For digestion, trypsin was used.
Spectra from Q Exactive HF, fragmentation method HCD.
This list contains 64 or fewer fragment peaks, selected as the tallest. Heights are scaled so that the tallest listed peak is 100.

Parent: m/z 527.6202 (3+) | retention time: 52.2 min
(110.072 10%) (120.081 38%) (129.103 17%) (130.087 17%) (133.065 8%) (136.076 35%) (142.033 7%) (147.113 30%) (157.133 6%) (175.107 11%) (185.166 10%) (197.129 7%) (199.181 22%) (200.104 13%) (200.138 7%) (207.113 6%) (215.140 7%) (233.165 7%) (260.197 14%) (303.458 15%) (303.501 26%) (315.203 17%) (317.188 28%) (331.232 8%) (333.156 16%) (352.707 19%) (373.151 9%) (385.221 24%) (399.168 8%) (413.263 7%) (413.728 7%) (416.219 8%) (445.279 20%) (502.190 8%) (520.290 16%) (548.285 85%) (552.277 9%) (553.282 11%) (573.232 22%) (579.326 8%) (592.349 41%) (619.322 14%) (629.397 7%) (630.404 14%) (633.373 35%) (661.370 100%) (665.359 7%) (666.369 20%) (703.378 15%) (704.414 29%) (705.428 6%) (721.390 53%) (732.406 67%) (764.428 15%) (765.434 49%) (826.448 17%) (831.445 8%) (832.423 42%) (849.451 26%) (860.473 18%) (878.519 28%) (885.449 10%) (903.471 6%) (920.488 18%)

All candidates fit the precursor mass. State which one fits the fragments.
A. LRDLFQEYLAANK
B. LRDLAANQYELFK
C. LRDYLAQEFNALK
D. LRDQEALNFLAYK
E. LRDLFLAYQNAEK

LRDYLAQEFNALK, choice C. The b and y ion matches total 2 for A, 2 for B, 13 for C, 4 for D and 2 for E.

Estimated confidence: firm, 99%
Peak labels: 120.081 -> immonium F; 129.103 -> y1-H2O; 130.087 -> y1-NH3; 136.076 -> immonium Y; 147.113 -> y1; 200.104 -> internal-AQ; 260.197 -> y2; 331.232 -> y3; 333.156 -> internal-FNA; 385.221 -> b3; 416.219 -> y7-H2O^2; 445.279 -> y4; 520.290 -> a4; 548.285 -> b4; 592.349 -> y5; 633.373 -> a5; 661.370 -> b5; 703.378 -> y6-H2O; 704.414 -> a6; 721.390 -> y6; 732.406 -> b6; 831.445 -> y7-H2O; 832.423 -> y7-NH3; 849.451 -> y7; 860.473 -> b7; 920.488 -> y8